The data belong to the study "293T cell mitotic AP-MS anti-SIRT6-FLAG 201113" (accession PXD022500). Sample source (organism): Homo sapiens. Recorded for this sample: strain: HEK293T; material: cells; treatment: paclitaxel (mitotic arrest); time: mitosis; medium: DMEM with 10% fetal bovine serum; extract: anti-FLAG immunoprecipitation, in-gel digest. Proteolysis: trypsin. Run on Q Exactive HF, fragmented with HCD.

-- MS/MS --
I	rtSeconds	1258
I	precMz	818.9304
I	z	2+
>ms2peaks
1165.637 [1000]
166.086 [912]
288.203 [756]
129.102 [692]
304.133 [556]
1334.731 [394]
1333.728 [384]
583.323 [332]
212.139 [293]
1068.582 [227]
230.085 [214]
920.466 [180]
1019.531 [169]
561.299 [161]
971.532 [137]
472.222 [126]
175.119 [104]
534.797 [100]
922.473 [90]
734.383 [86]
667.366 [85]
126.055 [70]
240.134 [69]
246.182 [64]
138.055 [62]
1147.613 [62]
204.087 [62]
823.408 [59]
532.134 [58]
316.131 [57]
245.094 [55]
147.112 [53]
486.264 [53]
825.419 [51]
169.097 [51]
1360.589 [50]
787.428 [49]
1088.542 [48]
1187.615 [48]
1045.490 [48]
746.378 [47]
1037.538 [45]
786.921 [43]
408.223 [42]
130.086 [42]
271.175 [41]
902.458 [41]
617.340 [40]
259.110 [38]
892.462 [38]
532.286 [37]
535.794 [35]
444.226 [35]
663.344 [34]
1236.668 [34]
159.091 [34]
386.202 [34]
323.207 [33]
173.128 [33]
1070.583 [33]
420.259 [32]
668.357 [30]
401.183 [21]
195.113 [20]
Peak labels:
147.11 y1
246.18 y2
617.34 y5
746.38 y6
971.53 y8
486.26 y8++
1068.58 y9
534.80 y9++
1165.64 y10
583.32 y10++
1236.67 y11
1333.73 y12
667.37 y12++
304.13 b2
401.18 b3
472.22 b4
130.09 y1-NH3
1147.61 y10-H2O
240.13 b2-CH4SO
408.22 b4-CH4SO
129.10 a1
444.23 a4
169.10 int PA
195.11 int PP
245.09 int M(ox)P
316.13 int M(ox)PA
323.21 int PPK
420.26 int PPPK
663.34 int PPPKEN
159.09 immonium W
1334.73 y12 isotope
Top hit: (cam)-VM(ox)PAPPPKENAWVK
Assignment confidence: 90%
Explained intensity: 55%
Cleavages seen: 9 of 13
Protein's organism: Homo sapiens
Precursor neutral mass: 1635.846 Da
Stretches of unproven order: V1-M2, P7-K8, N10-W12